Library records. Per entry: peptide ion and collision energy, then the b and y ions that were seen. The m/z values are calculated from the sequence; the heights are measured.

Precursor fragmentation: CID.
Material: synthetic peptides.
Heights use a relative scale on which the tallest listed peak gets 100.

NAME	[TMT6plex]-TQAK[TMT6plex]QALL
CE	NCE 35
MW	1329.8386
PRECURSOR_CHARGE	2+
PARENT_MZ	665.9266
Mass	Rel. Int.	assignment
331.218	5	b1
444.282	9	y4
459.276	5	b2
508.319	42	b5^2+
530.314	24	b3
543.837	100	b6^2+
600.379	95	b7^2+
801.540	7	y5
872.577	8	y6
887.571	3	b4
1000.635	10	y7
1015.630	1	b5

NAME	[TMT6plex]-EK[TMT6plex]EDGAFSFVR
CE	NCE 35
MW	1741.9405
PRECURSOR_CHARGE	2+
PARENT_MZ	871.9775
Mass	Rel. Int.	assignment
274.187	1	y2
359.213	3	b1
421.256	1	y3
508.288	2	y4
509.284	2	b5^2+
544.803	2	b6^2+
618.337	5	b7^2+
655.356	3	y5
661.853	7	b8^2+
692.875	22	y10^2+
716.471	3	b2
726.393	11	y6
735.387	13	b9^2+
783.415	100	y7
784.922	35	b10^2+
845.513	10	b3
898.442	10	y8
960.540	89	b4
1017.562	2	b5
1027.484	5	y9
1088.599	3	b6
1235.667	4	b7
1322.699	2	b8
1384.742	3	y10
1469.768	4	b9
1568.836	11	b10

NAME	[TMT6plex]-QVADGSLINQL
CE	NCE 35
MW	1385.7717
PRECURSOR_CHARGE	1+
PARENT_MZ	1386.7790
Mass	Rel. Int.	assignment
457.297	10	b2
528.334	12	b3
643.361	100	b4
700.383	10	b5
787.415	35	b6
900.499	53	b7
930.489	2	y9
1013.583	76	b8
1029.557	2	y10
1127.626	37	b9
1255.684	53	b10

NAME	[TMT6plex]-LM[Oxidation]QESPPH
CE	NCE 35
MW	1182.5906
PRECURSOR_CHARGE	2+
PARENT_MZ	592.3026
Mass	Rel. Int.	assignment
253.130	16	y2
343.254	3	b1
350.182	54	y3
437.214	21	y4
490.290	8	b2
566.257	3	y5
618.348	4	b3
747.391	29	b4
834.423	100	b5
841.351	1	y7
931.476	5	b6
1028.528	2	b7

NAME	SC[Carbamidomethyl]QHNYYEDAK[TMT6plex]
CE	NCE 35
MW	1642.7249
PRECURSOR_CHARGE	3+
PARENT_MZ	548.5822
Mass	Rel. Int.	assignment
224.160	3	y2^2+
248.070	5	b2
281.674	5	y3^2+
314.119	1	b5^2+
346.195	11	y4^2+
376.276	100	y1
395.650	6	b6^2+
427.727	12	y5^2+
447.313	57	y2
477.182	35	b7^2+
509.258	6	y6^2+
513.187	11	b4
541.703	7	b8^2+
562.340	83	y3
566.280	3	y7^2+
599.217	78	b9^2+
627.230	14	b5
634.735	72	b10^2+
691.382	43	y4
698.838	6	y9^2+
790.294	19	b6
854.446	2	y5
953.357	17	b7
1082.400	5	b8

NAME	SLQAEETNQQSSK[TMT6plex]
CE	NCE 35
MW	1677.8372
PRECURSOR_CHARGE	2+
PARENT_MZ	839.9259
Mass	Rel. Int.	assignment
376.276	50	y1
400.219	17	b4
463.308	67	y2
511.277	17	y7^2+
529.262	33	b5
550.340	100	y3
640.320	25	y9^2+
658.304	33	b6
675.839	42	y10^2+
678.398	100	y4
739.868	75	y11^2+
759.352	50	b7
796.410	83	y12^2+
806.457	75	y5
873.395	83	b8
920.500	92	y6
1001.453	42	b9
1021.548	92	y7
1129.512	42	b10
1150.590	58	y8
1216.544	33	b11
1279.633	42	y9
1303.576	17	b12
1350.670	17	y10

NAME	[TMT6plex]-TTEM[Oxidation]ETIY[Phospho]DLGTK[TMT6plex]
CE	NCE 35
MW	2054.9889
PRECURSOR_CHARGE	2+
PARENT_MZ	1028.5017
Mass	Rel. Int.	assignment
331.218	6	b1
376.276	24	y1
432.266	8	b2
477.323	8	y2
534.345	28	y3
559.788	4	y7^2+
561.308	25	b3
647.429	100	y4
708.344	6	b4
748.351	2	y10^2+
762.456	11	y5
837.386	19	b5
938.434	9	b6
1005.486	24	y6
1051.518	10	b7
1118.570	5	y7
1219.617	16	y8
1294.548	6	b8
1348.660	3	y9
1409.574	19	b9
1495.695	3	y10
1522.659	5	b10
1579.680	1	b11
1624.738	1	y11
1725.786	2	y12

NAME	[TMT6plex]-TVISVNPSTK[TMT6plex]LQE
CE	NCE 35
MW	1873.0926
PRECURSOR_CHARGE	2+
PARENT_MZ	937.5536
Mass	Rel. Int.	assignment
331.218	17	b1
430.286	41	b2
516.300	3	y7^2+
543.370	48	b3
630.402	46	b4
722.914	1	y11^2+
729.471	42	b5
743.456	54	b10^2+
746.461	14	y4
799.998	72	b11^2+
843.514	78	b6
847.509	10	y5
864.027	100	b12^2+
1027.599	4	b8
1031.593	96	y7
1128.646	12	b9
1145.636	73	y8
1244.705	20	y9
1331.737	48	y10
1444.821	23	y11
1485.904	1	b10
1543.889	10	y12

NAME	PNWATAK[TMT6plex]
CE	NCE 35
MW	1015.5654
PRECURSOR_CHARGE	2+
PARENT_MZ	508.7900
Mass	Rel. Int.	assignment
212.103	28	b2
376.276	48	y1
398.182	37	b3
403.242	3	y5^2+
447.313	61	y2
460.264	5	y6^2+
469.219	37	b4
548.361	100	y3
570.267	22	b5
619.398	65	y4
641.304	14	b6
805.477	49	y5
919.520	2	y6

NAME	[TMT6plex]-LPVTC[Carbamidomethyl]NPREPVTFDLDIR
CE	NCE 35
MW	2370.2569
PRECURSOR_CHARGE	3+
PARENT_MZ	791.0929
Mass	Rel. Int.	assignment
288.203	21	y2
343.254	7	b1
516.314	6	y4
539.375	1	b3
584.329	2	b8^2+
648.850	2	b9^2+
746.911	2	b11^2+
870.969	2	b13^2+
879.457	1	y7
914.497	3	b6
928.482	29	b14^2+
985.024	2	b15^2+
1015.012	27	y17^2+
1042.538	100	b16^2+
1075.578	3	y9
1099.080	2	b17^2+

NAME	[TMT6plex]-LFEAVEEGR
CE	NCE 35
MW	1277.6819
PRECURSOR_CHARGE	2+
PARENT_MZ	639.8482
Mass	Rel. Int.	assignment
232.140	50	y2
343.254	37	b1
361.183	55	y3
395.190	1	y7^2+
490.323	27	b2
589.294	9	y5
619.365	52	b3
660.331	52	y6
690.402	39	b4
789.471	76	b5
918.513	100	b6
936.442	80	y8
1047.556	98	b7
1104.578	19	b8

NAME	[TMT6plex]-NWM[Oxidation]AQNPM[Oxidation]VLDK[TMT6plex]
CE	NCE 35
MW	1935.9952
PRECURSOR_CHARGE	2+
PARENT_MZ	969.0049
Mass	Rel. Int.	assignment
376.276	100	y1
604.387	20	y3
876.424	40	b5
947.543	60	y6
990.466	60	b6
1061.586	20	y7
1561.734	40	b11

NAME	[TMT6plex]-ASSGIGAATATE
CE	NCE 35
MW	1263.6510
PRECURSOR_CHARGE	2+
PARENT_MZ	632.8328
Mass	Rel. Int.	assignment
249.108	46	y2
301.207	8	b1
320.145	19	y3
388.239	12	b2
421.193	35	y4
475.271	19	b3
492.230	58	y5
532.293	23	b4
563.267	15	y6
620.289	85	y7
645.377	31	b5
702.398	12	b6
733.373	4	y8
773.435	50	b7
790.394	15	y9
844.473	77	b8
877.426	12	y10
945.520	46	b9
964.458	8	y11
1016.557	100	b10
1117.605	4	b11